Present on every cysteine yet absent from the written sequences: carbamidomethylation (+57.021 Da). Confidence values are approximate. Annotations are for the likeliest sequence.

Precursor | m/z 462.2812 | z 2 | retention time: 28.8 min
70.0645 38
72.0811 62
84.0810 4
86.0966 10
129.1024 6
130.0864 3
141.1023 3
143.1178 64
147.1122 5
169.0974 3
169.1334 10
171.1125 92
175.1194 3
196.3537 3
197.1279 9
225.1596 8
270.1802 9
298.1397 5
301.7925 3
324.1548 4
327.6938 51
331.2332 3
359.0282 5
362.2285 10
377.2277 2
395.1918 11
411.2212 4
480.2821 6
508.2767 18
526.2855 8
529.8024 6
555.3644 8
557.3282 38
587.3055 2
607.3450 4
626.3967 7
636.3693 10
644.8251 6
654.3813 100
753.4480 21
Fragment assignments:
| m/z | ion |
|---|---|
| 147.1122 | y1 |
| 331.2332 | y3 |
| 557.3282 | y5 |
| 654.3813 | y6 |
| 327.6938 | y6 2+ |
| 753.4480 | y7 |
| 377.2277 | y7 2+ |
| 171.1125 | b2 |
| 270.1802 | b3 |
| 129.1024 | y1-H2O |
| 130.0864 | y1-NH3 |
| 636.3693 | y6-H2O |
| 143.1178 | a2 |
| 169.1334 | int. VP-CO |
| 197.1279 | int. VP |
| 298.1397 | int. PEA |
| 324.1548 | int. PPE |
| 395.1918 | int. PPEA |
| 411.2212 | int. PEAI |
| 508.2767 | int. PPEAI |
| 70.0645 | imm P |
| 72.0811 | imm V |
| 84.0810 | imm K-NH3 |
| 86.0966 | imm L/I |
Interpretation: AVVPPEAIK
Confidence: 0.99
Alternatives: -
Mods: none
Calculated monoisotopic mass: 922.5488 Da
Bond coverage: 5 of 8
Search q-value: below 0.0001
Precursor neutral mass: 922.548 Da
Order taken from the database: A1-V2, P5-E6, A7-I8

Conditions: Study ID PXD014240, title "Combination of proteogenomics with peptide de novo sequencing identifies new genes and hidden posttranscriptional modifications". Species sampled: Sordaria macrospora. Conditions of this sample: strain: R19027 (wild type); genotype: wild type; genome: PRJNA391581; material: mycelium; time: 7 days; medium: BMM liquid medium; method: trypsin digestion, pH 8. Cleaved with trypsin.